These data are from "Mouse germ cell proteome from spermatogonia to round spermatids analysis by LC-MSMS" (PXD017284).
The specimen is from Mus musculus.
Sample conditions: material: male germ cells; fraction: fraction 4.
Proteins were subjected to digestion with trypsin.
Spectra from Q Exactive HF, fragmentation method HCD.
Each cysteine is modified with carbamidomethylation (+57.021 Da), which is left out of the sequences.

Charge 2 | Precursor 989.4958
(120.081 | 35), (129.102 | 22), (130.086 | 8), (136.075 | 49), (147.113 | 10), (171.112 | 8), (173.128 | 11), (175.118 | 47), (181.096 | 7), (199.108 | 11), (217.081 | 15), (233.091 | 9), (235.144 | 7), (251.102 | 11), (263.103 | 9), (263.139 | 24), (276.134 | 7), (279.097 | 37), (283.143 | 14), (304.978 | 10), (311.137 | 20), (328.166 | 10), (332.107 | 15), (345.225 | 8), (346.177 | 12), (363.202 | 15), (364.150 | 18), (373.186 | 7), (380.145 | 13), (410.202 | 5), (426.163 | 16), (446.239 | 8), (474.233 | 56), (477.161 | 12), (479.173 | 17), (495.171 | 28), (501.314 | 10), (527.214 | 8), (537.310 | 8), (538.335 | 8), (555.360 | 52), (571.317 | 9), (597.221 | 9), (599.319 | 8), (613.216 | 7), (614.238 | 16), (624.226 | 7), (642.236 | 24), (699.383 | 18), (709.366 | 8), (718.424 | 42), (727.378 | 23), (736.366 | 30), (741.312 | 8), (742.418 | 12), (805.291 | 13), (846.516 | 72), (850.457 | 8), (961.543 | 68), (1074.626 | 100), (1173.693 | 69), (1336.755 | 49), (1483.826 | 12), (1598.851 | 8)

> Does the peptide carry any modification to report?
Modifications to report: none.

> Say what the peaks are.
175.118 = y1; 345.225 = y3; 555.360 = y5; 718.424 = y6; 846.516 = y7; 961.543 = y8; 1074.626 = y9; 1173.693 = y10; 1336.755 = y11; 1483.826 = y12; 742.418 = y12++; 1598.851 = y13; 850.457 = y14++; 279.097 = b2; 380.145 = b3; 495.171 = b4; 642.236 = b5; 538.335 = y5-NH3; 477.161 = b4-H2O; 624.226 = b5-H2O; 251.102 = a2; 171.112 = internal AV; 217.081 = internal DT; 235.144 = internal YV-CO; 263.103 = internal DF; 263.139 = internal YV; 283.143 = internal FY-CO; 311.137 = internal FY; 332.107 = internal DTD; 364.150 = internal TDF; 426.163 = internal DFY; 479.173 = internal DTDF; 527.214 = internal TDFY; 120.081 = Imm-F; 136.075 = Imm-Y

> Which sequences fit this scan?
YDTDFYVLDKYPLAVR [confident, 99%]

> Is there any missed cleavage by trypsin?
1, located after K10.

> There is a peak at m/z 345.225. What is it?
m/z 345.225 is due to y3, that is, the last 3 residues (AVR), charge 1+.